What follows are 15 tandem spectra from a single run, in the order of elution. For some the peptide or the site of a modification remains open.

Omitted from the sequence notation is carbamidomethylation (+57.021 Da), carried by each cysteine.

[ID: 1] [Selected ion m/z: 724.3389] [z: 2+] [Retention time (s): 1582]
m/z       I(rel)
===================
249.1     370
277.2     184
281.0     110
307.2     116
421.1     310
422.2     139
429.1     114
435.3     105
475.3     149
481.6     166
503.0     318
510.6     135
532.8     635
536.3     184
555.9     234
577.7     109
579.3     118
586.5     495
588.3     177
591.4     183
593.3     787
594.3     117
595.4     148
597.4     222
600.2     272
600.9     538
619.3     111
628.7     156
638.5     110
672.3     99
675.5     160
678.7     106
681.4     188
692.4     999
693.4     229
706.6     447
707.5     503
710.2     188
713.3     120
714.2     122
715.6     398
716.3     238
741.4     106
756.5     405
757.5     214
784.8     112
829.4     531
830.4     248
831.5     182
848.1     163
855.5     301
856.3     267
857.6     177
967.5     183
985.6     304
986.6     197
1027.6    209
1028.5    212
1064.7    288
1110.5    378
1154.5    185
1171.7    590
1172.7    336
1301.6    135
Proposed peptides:
  YIGEGVHVGDNCK (prob. 99%)
Ion assignments: y6 at 692.4; y5 at 593.3; y11 at 1171.7; y7 at 829.4; y11(2+) at 586.5; b7 at 756.5; precursor-H2O(2+) at 715.6; a2 at 249.1; y11 iso1 at 1172.7; y3 at 421.1; y9 at 985.6; b8 at 855.5; y7 iso1 at 830.4; y6 iso1 at 693.4; b7 iso1 at 757.5; b10 at 1027.6; y9 iso1 at 986.6; y11-NH3 at 1154.5; y4 at 536.3; b2 at 277.2; a6 at 591.4; y9-H2O at 967.5; b12 at 1301.6; y5 iso1 at 594.3; y2 at 307.2; b6 at 619.3; a4 at 435.3

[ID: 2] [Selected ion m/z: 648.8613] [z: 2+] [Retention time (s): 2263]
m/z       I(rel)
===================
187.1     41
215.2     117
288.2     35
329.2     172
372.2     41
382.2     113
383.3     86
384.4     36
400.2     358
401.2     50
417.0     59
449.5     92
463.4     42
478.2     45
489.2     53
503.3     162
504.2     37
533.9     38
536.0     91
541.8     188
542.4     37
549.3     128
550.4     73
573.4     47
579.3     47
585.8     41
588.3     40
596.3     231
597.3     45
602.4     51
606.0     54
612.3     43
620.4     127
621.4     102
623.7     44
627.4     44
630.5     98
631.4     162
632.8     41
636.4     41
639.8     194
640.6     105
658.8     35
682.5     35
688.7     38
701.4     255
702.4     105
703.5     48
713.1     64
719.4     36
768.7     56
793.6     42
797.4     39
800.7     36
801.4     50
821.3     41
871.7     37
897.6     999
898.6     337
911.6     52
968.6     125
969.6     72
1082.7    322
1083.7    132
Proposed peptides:
  TINAPVPAGDLTK (prob. 99%)
Ion assignments: y9 at 897.6; b4 at 400.2; y9 iso1 at 898.6; y11 at 1082.7; y7 at 701.4; b6 at 596.3; precursor-H2O(2+) at 639.8; y11(2+) at 541.8; b3 at 329.2; y11 iso1 at 1083.7; y10 at 968.6; b2 at 215.2; b4-H2O at 382.2; y7 iso1 at 702.4; y9(2+) at 449.5; y10 iso1 at 969.6; b4 iso1 at 401.2; b6-NH3 at 579.3; b6 iso1 at 597.3; a2 at 187.1; a4 at 372.2

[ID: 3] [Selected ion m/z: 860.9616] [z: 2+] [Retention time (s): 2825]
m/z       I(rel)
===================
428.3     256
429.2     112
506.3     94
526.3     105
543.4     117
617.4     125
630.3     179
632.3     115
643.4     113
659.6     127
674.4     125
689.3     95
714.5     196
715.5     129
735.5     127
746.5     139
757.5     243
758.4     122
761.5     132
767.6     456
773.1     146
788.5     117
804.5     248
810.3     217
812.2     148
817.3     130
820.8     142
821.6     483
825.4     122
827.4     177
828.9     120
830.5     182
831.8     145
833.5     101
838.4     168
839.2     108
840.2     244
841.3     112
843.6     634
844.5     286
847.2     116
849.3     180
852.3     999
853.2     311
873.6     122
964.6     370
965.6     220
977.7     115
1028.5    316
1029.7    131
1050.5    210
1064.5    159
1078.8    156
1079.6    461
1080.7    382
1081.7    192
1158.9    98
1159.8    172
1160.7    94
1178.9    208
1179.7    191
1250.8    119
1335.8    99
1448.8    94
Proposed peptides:
  TQELAVN[Deamidated]HLAHLFAR (prob. 99%)
Ion assignments: precursor-H2O(2+) at 852.3; y9 at 1079.6; y9 iso1 at 1080.7; y8 at 964.6; b7 at 757.5; y8 iso1 at 965.6; y10 at 1178.9; y6 at 714.5; y10 iso1 at 1179.7; y7 at 827.4; y13(2+) at 746.5; b7 iso1 at 758.4; b5 at 543.4; y5 at 643.4; b5-NH3 at 526.3; y4 at 506.3

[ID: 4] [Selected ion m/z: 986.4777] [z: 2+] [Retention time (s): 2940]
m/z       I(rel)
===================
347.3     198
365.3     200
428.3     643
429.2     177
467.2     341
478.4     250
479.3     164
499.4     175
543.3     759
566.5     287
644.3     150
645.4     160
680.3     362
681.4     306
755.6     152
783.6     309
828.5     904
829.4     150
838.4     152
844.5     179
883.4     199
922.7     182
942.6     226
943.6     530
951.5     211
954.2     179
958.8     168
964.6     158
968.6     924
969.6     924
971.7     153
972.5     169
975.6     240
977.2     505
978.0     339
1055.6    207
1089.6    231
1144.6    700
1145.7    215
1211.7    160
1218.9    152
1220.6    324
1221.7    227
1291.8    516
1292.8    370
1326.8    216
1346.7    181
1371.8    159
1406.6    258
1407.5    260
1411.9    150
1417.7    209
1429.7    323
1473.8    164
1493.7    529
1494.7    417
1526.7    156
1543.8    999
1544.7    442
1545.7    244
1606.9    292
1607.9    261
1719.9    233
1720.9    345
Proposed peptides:
  N[Deamidated]GVIAVAEGANM[Oxidation]PSTPEAAR (prob. 85%)
Ion assignments: y8 at 828.5; y5 at 543.3; b12 at 1144.6; a5 or y4-H2O at 428.3; precursor-H2O(2+) at 977.2; b15 at 1429.7; y9 at 975.6; y10 at 1089.6; b12 iso1 at 1145.7; y14 at 1417.7; b10 at 883.4; y13 at 1346.7; b16 at 1526.7; b8 at 755.6; y6 at 644.3; y8 iso1 at 829.4

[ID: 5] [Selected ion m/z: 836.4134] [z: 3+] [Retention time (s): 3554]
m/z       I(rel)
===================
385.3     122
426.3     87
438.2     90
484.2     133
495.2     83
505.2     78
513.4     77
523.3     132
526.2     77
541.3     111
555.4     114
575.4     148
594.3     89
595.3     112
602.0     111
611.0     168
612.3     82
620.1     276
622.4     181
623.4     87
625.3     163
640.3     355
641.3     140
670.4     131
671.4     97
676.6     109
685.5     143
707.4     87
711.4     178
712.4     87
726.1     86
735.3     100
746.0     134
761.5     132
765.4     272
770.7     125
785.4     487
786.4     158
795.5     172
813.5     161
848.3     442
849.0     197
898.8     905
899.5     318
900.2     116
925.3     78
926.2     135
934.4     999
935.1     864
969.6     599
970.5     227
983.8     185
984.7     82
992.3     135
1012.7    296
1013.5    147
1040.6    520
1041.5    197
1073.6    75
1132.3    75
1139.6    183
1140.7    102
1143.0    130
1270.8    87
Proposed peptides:
  VDGPDGVATPFQAMGGLADGHQPIR picked at isotope +1 (prob. 80%)
  VDGPDGVATPFQ[Deamidated]AMGGLADGHQPIR (prob. 10%)
Ion assignments for the first candidate: y18(2+) at 934.4; y17(2+) at 898.8; y16(2+) at 848.3; b7 at 640.3; y19(2+) at 983.8; b7-H2O at 622.4; b8 at 711.4; b7 iso1 at 641.3; y22(3+) at 746.0; b5 at 484.2; y3 at 385.3; b6 at 541.3; b7-H2O iso1 at 623.4; y6 at 707.4; b8 iso1 at 712.4; y14(2+) at 726.1; y4 at 513.4

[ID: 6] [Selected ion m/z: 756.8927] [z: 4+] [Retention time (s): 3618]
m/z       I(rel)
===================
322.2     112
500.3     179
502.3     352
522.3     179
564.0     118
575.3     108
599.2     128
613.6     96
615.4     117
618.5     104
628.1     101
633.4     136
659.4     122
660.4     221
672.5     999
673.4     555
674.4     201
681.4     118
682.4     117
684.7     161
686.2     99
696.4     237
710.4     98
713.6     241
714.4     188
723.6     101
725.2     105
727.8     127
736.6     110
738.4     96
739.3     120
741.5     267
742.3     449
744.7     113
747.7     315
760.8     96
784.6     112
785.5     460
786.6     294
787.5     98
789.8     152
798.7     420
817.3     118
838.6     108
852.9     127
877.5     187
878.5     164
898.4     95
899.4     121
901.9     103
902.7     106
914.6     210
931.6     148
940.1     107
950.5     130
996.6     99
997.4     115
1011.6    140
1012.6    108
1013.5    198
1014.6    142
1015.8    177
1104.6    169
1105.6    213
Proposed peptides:
  AHLAEHPHTGAVVAPN[Deamidated]FGIGAVLMMHFAK (prob. 50%)
  AHLAEHPHTGAVVAPNFGIGAVLMMHFAK picked at isotope +1 (prob. 25%)
Ion assignments for the first candidate: y4 at 502.3; b14(2+) at 696.4; y7 at 877.5; b5 at 522.3; y10 at 1104.6; y5 at 633.4; y16(2+) at 852.9; b6 at 659.4; b3 at 322.2; y17(2+) at 902.7; b7-H2O at 738.4

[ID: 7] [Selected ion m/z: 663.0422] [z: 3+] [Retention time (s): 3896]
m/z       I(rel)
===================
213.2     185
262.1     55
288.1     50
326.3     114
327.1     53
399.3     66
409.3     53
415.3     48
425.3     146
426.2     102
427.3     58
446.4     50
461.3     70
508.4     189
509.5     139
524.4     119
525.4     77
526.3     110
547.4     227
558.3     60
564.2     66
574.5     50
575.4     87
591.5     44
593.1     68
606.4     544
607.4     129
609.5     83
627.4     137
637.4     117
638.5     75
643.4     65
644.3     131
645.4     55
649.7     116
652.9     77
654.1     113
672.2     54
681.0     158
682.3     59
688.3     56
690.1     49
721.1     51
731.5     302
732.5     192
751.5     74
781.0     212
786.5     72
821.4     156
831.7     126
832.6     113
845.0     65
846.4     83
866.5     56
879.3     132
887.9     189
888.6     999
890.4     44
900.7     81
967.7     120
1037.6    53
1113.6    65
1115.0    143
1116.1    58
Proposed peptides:
  IVITVTGN[Deamidated]GLKDIDTALSR (prob. 90%)
Ion assignments: b12(2+) at 606.4; y14(2+) at 731.5; y5 at 547.4; y15(2+) at 781.0; y17(2+) at 887.9; b5-H2O at 508.4; b2 at 213.2; y13(2+) at 681.0; b6 at 627.4; y16(2+) at 831.7; b3 at 326.3; b5 at 526.3; b6-H2O at 609.5; y2 at 262.1; b4-H2O at 409.3; b14(2+) at 721.1; y4 at 446.4; y8 at 890.4

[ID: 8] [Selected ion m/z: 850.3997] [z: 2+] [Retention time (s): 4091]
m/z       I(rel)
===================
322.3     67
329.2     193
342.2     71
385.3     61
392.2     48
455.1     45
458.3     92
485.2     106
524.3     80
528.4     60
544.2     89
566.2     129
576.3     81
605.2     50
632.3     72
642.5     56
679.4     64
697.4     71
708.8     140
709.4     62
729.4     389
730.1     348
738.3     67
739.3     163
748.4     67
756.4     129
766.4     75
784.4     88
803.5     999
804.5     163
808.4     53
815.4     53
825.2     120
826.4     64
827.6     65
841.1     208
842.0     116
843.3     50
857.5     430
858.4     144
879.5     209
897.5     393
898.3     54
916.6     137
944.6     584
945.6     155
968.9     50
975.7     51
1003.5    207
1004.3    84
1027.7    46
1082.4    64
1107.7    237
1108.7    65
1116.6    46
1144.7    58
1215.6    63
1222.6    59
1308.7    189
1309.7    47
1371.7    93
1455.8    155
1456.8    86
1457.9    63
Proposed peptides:
  PFFSNYSPQFYFR (prob. 99%)
Ion assignments: y7 at 944.6; y6 at 857.5; y8 at 1107.7; y10 at 1308.7; b6-NH3 at 739.3; y7 iso1 at 945.6; y11 at 1455.8; y6 iso1 at 858.4; b6 at 756.4; y11 iso1 at 1456.8; b5-NH3 at 576.3; y4 at 632.3; y2 at 322.3; y8 iso1 at 1108.7; b10 at 1215.6; a7 at 815.4; b7 at 843.3; b3 at 392.2; y10 iso1 at 1309.7

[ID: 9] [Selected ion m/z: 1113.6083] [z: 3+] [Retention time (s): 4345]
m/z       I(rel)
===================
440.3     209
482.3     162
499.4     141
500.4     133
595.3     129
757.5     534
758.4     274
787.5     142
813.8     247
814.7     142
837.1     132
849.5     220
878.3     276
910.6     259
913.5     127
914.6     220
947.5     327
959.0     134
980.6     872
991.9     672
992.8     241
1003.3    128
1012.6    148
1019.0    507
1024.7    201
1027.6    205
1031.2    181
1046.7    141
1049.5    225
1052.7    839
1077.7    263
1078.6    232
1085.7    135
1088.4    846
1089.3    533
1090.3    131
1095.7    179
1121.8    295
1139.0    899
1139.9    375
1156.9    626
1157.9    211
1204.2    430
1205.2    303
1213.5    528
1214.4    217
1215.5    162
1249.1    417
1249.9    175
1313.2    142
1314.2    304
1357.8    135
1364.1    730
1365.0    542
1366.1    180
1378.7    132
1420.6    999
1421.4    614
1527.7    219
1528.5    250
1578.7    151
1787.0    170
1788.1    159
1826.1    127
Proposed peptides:
  ALTN[Deamidated]VITEALASGDKVQLPGLFTAEAVERPAR (prob. 40%)
  ALTNVITEALASGDKVQ[Deamidated]LPGLFTAEAVERPAR (prob. 35%)
Ion assignments for the first candidate: y27(2+) or b28(2+) at 1420.6; y30(3+) at 1052.7; y26(2+) at 1364.1; y18(2+) at 991.9; y22(2+) at 1156.9; y14(2+) at 757.5; y23(2+) at 1213.5; y29(3+) at 1019.0; y24(2+) at 1249.1; y27(3+) at 947.5; y16(2+) at 878.3; y20(2+) at 1077.7; y8-NH3 at 910.6; y19(2+) at 1049.5; b9 at 914.6; y29(2+) at 1527.7; b10 at 1027.6; b5-H2O or y4-NH3 at 482.3; y25(2+) at 1313.2; y4 at 499.4; b14 at 1357.8; b6-H2O at 595.3; b18(2+) at 913.5; b18 at 1826.1

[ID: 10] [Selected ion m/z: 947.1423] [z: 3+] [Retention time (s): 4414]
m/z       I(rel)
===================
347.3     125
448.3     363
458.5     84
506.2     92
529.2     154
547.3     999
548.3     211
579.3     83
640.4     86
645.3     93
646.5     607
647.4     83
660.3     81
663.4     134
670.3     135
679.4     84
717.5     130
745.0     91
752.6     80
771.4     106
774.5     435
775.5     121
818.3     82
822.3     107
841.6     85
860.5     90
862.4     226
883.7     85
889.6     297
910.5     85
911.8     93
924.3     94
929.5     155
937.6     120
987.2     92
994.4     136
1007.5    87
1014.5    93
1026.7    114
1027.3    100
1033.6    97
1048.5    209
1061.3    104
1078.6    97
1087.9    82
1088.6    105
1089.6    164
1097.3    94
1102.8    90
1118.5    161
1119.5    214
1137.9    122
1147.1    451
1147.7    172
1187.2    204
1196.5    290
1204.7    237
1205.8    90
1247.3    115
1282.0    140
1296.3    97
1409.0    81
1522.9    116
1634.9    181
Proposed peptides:
  SVAAAM[Oxidation]PTSSSLSTTLLSDLDGAVVTDGR picked at isotope +1 (prob. 90%)
Ion assignments: b6 or y5 at 547.3; y6 at 646.5; y8 at 774.5; y4 at 448.3; y9 at 889.6; y12 at 1204.7; b12 at 1119.5; b25-H2O(2+) at 1187.2; b17 at 1634.9; y7 at 717.5; y3 at 347.3; b24-H2O(2+) or y23-H2O(2+) at 1137.9; y8 iso1 at 775.5; b23(2+) at 1097.3; b14-H2O(2+) at 645.3; y12 iso1 at 1205.8; y17(2+) at 860.5; y6 iso1 at 647.4; b17(2+) at 818.3; b16-H2O(2+) at 752.6

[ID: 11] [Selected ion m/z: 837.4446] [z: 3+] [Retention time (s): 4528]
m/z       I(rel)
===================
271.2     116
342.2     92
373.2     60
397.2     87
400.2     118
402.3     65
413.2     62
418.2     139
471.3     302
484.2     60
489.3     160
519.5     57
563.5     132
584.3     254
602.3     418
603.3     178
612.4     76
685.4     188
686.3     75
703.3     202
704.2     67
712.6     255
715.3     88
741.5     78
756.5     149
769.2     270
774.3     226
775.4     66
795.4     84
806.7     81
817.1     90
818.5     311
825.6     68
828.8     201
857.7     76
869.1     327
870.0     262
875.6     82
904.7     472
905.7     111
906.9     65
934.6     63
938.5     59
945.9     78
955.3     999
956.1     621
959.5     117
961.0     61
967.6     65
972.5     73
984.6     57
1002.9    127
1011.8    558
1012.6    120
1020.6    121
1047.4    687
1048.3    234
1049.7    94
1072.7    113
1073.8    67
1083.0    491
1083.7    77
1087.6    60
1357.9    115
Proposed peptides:
  ASGMAAITATVLNLASAGDHIVSSPR (prob. 99%)
Ion assignments: y19(2+) at 955.3; y21(2+) at 1047.4; y20(2+) at 1011.8; y22(2+) at 1083.0; y18(2+) at 904.7; b7 at 602.3; y17(2+) at 869.1; y16(2+) at 818.5; b6-H2O at 471.3; y15(2+) at 769.2; y14(2+) at 712.6; b7-H2O at 584.3; b9 at 774.3; b8 at 703.3; b8-H2O at 685.4; b7 iso1 at 603.3; b6 at 489.3; b9-H2O at 756.5; b5 at 418.2; y11(2+) at 563.5; y10-H2O at 1020.6; b5-H2O at 400.2; y3-NH3 at 342.2; y7 at 795.4; b10 at 875.6; b8-H2O iso1 at 686.3; b8 iso1 at 704.2; b9 iso1 at 775.4; y9 at 967.6; b12 at 1087.6; y9(2+) at 484.2

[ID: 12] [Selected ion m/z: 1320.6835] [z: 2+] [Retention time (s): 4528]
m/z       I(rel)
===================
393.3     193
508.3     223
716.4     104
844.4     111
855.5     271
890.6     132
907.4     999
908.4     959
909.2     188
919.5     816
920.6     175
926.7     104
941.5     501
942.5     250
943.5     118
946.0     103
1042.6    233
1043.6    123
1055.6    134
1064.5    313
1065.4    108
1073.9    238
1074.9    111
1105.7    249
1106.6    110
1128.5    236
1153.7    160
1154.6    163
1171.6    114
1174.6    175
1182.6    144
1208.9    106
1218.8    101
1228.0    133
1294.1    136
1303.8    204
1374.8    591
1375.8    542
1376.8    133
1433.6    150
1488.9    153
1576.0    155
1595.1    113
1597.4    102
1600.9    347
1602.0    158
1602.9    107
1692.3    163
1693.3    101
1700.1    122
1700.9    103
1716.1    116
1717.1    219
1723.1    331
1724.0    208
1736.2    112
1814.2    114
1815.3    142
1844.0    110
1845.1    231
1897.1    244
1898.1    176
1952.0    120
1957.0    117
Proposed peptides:
  GELVDGLLGADLIGFQTPGAAHN[Deamidated]FAR (prob. 95%)
Ion assignments: b10-H2O at 907.4; y13 at 1374.8; y13 iso1 at 1375.8; y9 at 941.5; y15 at 1600.9; y21(2+) at 1064.5; y9 iso1 at 942.5; y10 at 1042.6; y4 at 508.3; y3 at 393.3; b12 at 1153.7; y15 iso1 at 1602.0; y10 iso1 at 1043.6; b17 at 1700.1; y19 at 1957.0; y16 at 1716.1; y8 at 844.4; y18 at 1844.0; y6 at 716.4; b17 iso1 at 1700.9; y24-H2O(2+) at 1218.8

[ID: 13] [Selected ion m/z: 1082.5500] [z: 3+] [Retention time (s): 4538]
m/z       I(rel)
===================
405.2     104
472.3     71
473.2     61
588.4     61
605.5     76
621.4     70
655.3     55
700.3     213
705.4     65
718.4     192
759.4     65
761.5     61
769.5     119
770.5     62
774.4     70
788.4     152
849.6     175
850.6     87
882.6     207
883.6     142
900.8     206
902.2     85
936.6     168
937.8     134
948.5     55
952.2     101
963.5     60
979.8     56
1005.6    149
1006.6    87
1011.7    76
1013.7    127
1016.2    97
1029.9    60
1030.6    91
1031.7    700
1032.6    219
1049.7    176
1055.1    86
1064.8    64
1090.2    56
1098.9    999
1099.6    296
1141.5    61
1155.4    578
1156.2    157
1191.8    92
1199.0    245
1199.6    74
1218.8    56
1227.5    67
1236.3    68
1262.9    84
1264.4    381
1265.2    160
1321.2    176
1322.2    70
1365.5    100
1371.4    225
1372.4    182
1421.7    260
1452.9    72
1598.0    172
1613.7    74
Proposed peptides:
  YLQVTLMSIPVGESIGWEVHPETDQFLR picked at isotope +1 (prob. 35%)
  YLQVTLMSIPVGESIGWEVHPETDQ[Deamidated]FLR (prob. 20%)
Ion assignments for the first candidate: y19(2+) at 1098.9; b9-H2O at 1031.7; y20(2+) at 1155.4; y22(2+) at 1264.4; y21(2+) at 1199.0; y24(2+) at 1371.4; b6 at 718.4; b9 at 1049.7; b7 at 849.6; b8 at 936.6; y8 at 1005.6; b3 at 405.2; y8 iso1 at 1006.6; b7 iso1 at 850.6; b5 at 605.5; y10(2+) at 621.4; b5-NH3 at 588.4; y6-H2O at 761.5

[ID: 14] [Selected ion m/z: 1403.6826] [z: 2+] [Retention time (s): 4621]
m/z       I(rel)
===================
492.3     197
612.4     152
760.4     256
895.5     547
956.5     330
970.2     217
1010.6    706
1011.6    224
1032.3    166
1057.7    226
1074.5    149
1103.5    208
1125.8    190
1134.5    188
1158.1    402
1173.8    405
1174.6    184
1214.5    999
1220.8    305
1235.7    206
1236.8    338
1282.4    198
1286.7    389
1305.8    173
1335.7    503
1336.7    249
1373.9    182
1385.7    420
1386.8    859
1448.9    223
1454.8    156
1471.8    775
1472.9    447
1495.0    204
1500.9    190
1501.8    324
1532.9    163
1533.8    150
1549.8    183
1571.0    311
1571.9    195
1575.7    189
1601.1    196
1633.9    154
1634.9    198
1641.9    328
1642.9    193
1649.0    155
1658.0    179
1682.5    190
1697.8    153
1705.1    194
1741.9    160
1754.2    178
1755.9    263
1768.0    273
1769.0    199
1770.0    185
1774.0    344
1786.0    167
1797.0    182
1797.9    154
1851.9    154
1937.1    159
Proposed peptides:
  FMTPGMIQQMAVGQLYN[Deamidated]AFNAPTFK (prob. 85%)
Ion assignments: y22(2+) at 1214.5; y13 at 1471.8; y9 at 1010.6; y8 at 895.5; b12 at 1335.7; y13 iso1 at 1472.9; y10 at 1173.8; y11 at 1286.7; b11 at 1236.8; y15 at 1641.9; y14 at 1571.0; y16-NH3 at 1755.9; b7-H2O at 760.4; b12 iso1 at 1336.7; y9 iso1 at 1011.6; y4 at 492.3; y14 iso1 at 1571.9; y15 iso1 at 1642.9; y10 iso1 at 1174.6; b16 at 1797.0; y13-NH3 at 1454.8; b16 iso1 at 1797.9; b15 at 1633.9

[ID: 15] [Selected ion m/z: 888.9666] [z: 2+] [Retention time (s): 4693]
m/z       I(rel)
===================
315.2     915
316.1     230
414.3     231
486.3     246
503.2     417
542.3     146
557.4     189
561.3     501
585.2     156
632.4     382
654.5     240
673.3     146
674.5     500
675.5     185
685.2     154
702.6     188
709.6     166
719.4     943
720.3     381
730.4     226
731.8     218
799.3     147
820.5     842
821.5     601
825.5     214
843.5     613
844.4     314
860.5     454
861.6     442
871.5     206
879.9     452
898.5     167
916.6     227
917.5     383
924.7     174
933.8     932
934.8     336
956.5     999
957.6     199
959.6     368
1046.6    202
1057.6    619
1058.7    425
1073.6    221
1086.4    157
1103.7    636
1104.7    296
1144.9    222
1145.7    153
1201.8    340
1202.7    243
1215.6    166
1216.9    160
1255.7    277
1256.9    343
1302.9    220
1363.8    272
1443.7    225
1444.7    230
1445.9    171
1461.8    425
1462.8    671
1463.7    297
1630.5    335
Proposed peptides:
  EAMAATGAN[Deamidated]VSVIFVPAK (prob. 80%)
  EAMAATGANVSVIFVPAK picked at isotope +1 (prob. 5%)
Ion assignments for the first candidate: y3 at 315.2; b15 at 1462.8; b12 at 1103.7; y5 at 561.3; y6 at 674.5; y8 at 860.5; precursor-H2O(2+) at 879.9; b10 at 917.5; b7 at 632.4; y9 at 959.6; b15 iso1 at 1463.7; b12 iso1 at 1104.7; b14 at 1363.8; y4 at 414.3; b15-H2O at 1444.7; b6-H2O at 557.4; b12-NH3 at 1086.4; b8-H2O at 685.2

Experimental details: The analysed material came from Cutibacterium granulosum DSM 20700. The digestion used trypsin. Instrument: Orbitrap Fusion Lumos (fragmentation by CID). Fragments were measured at unit resolution, so match them within 0.5 m/z.